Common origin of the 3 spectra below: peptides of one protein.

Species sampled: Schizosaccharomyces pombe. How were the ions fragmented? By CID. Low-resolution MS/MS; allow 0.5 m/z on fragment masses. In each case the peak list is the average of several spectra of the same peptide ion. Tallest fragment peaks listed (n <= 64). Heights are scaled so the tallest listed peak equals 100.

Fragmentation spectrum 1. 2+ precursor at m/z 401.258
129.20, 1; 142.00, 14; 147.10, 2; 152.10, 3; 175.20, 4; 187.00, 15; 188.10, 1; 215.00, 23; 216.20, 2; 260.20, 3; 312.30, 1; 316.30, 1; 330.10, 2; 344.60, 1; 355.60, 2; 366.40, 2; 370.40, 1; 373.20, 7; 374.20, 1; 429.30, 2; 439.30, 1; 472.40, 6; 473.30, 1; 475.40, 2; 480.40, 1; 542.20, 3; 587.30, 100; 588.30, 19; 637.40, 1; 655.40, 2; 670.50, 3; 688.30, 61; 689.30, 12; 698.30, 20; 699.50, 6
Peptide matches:
  ITDVILK (confidence 0.99)
Interpreted peaks: 587.30 y_5 | 688.30 y_6 | 215.00 b_2 | 588.30 y_5 M+1 | 187.00 a_2 | 689.30 y_6 M+1 | 373.20 y_3 | 472.40 y_4 | 542.20 b_5 | 260.20 y_2 | 670.50 y_6-H2O | 429.30 b_4 | 655.40 b_6 | 147.10 y_1 | 374.20 y_3 M+1 | 473.30 y_4 M+1

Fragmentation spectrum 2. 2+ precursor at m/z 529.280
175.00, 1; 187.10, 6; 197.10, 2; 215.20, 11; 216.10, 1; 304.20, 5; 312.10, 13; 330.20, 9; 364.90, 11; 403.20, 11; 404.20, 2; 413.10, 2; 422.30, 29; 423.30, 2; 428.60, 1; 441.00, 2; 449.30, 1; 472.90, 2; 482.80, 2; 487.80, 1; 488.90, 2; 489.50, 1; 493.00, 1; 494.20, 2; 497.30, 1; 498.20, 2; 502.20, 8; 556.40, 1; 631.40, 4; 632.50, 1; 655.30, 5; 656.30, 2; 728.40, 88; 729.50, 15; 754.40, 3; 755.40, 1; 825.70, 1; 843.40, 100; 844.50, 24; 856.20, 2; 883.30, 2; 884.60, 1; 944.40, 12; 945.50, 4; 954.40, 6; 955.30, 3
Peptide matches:
  ITDPEVVER (confidence 0.99)
Interpreted peaks: 843.40 y_7 | 728.40 y_6 | 422.30 y_7^2+ | 844.50 y_7 M+1 | 729.50 y_6 M+1 | 312.10 b_3-H2O | 944.40 y_8 | 403.20 y_3 | 215.20 b_2 | 364.90 y_6^2+ | 330.20 b_3 | 502.20 y_4 | 187.10 a_2 | 304.20 y_2 | 655.30 b_6 | 631.40 y_5 | 945.50 y_8 M+1 | 754.40 b_7 | 197.10 b_2-H2O | 404.20 y_3 M+1 | 656.30 b_6 M+1 | 755.40 b_7 M+1 | 632.50 y_5 M+1

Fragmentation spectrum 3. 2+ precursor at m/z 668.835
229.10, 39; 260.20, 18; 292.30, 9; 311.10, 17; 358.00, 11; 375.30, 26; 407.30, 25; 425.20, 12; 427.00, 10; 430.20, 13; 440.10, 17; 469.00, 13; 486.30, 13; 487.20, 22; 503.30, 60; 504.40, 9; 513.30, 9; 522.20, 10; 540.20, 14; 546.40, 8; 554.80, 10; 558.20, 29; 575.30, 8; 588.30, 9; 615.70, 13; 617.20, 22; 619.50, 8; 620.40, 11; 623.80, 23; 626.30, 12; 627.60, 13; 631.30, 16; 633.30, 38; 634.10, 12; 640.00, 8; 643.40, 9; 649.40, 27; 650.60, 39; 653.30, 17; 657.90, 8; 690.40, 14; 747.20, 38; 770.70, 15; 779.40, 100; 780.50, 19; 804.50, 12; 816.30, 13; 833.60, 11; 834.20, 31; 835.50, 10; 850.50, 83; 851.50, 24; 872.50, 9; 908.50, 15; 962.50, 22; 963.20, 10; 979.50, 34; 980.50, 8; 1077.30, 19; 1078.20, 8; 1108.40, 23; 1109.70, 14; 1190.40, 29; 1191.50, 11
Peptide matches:
  LDEEALYQDLK (confidence 0.99)
Interpreted peaks: 779.40 y_6 | 850.50 y_7 | 503.30 y_4 | 229.10 b_2 | 979.50 y_8 | 558.20 b_5 | 1190.40 b_10 | 375.30 y_3 | 851.50 y_7 M+1 | 1108.40 y_9 | 962.50 b_8 or y_8-NH3 | 487.20 b_4 | 780.50 y_6 M+1 | 260.20 y_2 | 653.30 b_6-H2O | 540.20 b_5-H2O | 816.30 b_7-H2O | 358.00 b_3 | 1191.50 b_10 M+1 | 554.80 y_9^2+ | 504.40 y_4 M+1 | 980.50 y_8 M+1

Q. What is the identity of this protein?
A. Uncharacterized protein C11D3.14c (SPAC11D3.14c, Q10093).

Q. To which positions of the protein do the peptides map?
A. LDEEALYQDLK (166-176), ITDVILK (1078-1084), ITDPEVVER (1143-1151).

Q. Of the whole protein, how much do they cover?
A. The peptides cover 27 of the 1260 residues, i.e. 2%.